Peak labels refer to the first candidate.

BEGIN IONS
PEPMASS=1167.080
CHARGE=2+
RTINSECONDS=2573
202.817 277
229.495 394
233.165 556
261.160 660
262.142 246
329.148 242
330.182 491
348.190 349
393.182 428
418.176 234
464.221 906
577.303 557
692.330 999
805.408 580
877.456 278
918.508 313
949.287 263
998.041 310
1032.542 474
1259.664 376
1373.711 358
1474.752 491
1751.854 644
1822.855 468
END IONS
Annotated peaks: 262.142 -> y2 +DK | 393.182 -> y3 +M | 464.221 -> y4 +A | 577.303 -> y5 +L | 692.330 -> y6 +D | 805.408 -> y7 +I | 918.508 -> y8 +L | 1032.542 -> y9 +N | 1259.664 -> y11 +NL | 1373.711 -> y12 +N | 1474.752 -> y13 +T | 1751.854 -> y16 +GGY | 261.160 -> b2 +FL | 348.190 -> b3 +S | 330.182 -> b3-H2O | 233.165 -> a2
Proposed sequence: FLSYAGGYTNNLNLIDLAMDK
How sure: 99%
Also possible: none
Chemical formula: C105H161N25O33S
Monoisotopic mass: 2332.1409 Da
Explained intensity: 77%
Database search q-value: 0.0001
Measured neutral mass: 2332.145 Da
Order not fixed by the main ion series: F1-L2, Y4-A5, G6-Y8, N11-L12, D20-K21

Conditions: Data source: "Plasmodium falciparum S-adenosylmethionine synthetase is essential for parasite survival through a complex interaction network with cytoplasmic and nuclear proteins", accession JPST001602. Sample details: organism: Plasmodium falciparum; strain: NF54; extract: streptavidin pull-down of biotinylated proteins; method: nanoLC-MS/MS Orbitrap Exploris 480 DDA positive mode. The digest was prepared with trypsin. Ion dissociation was performed by HCD.